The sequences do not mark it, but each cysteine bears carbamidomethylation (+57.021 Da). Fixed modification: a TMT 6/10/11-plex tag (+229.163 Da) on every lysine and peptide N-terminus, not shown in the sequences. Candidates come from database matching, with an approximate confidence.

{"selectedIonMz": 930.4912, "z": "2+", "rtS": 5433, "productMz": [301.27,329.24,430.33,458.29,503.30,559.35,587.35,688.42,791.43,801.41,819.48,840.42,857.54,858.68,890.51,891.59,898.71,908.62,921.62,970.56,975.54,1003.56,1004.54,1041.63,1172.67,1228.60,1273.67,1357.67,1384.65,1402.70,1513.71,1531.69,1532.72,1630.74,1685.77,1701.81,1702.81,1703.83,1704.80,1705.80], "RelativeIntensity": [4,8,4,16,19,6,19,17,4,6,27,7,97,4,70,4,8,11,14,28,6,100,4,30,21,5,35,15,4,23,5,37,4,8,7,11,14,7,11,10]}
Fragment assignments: y5 (503.30); y8 (857.54); y9 (970.56); y10 (1041.63); y11 (1172.67); y12 (1273.67); y13 (1402.70); y14 (1531.69); b1 (329.24); b2 (458.29); b3 (587.35); b4 (688.42); b5 (819.48); b6 (890.51); b7 (1003.56); b9 (1228.60); b10 (1357.67); b14 (1685.77); y8-17 (840.42); y13-18 (1384.65); y14-18 (1513.71); b5-18 (801.41); a1 (301.27); a2 (430.33); a3 (559.35); a5 (791.43); a7 (975.54); precursor-18(2+) (921.62); y8 M+1 (858.68); b6 M+1 (891.59); b7 M+1 (1004.54); y14 M+1 (1532.72)
Peptide call: VEETMALPQEGSLAR, confident, 99%
Modified residues: only the fixed ones
Monoisotopic mass: 1858.9662 Da
Precursor mass error: +0.9 ppm
Intensity explained: 89%
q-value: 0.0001
From protein: Dynamin-binding protein (DNMBP, Q6XZF7)
Residues: 305-319
Organism: Homo sapiens
Order not fixed by the main ion series: P8-Q9, G11-A14

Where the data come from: Source organism: Homo sapiens. Protease used: trypsin. The peptide ions were fragmented by CID; the mass spectrometer was Orbitrap Fusion Lumos. Fragment tolerance: 0.5 m/z.